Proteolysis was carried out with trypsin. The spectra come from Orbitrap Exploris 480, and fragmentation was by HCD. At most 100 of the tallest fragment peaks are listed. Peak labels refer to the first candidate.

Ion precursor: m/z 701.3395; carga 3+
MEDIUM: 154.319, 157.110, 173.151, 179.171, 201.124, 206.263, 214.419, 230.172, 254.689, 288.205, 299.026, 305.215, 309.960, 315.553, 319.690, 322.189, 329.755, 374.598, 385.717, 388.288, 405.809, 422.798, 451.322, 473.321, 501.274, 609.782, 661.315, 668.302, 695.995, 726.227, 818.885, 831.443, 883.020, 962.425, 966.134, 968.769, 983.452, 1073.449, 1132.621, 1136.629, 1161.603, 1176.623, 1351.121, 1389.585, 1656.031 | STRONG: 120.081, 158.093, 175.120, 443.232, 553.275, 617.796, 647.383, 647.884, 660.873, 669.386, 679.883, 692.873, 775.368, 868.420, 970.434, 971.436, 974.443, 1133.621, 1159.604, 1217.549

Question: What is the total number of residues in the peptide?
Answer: Residue count: 16.

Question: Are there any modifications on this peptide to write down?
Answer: Yes, record a TMTpro tag on the N-terminus.

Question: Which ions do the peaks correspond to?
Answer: [(120.081, "immonium F"), (157.110, "y1-18"), (158.093, "y1-17"), (175.120, "y1"), (305.215, "intact tag"), (319.690, "b3-17^2"), (385.717, "b4^2"), (443.232, "b5^2"), (553.275, "y5"), (617.796, "b8^2"), (661.315, "b9^2"), (668.302, "y6"), (775.368, "b11^2"), (818.885, "b12^2"), (868.420, "y8"), (983.452, "y9"), (1217.549, "y11")]

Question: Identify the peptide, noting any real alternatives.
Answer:
  (tmtpro)-HGRDDSFDSLDSFGSR (0.99)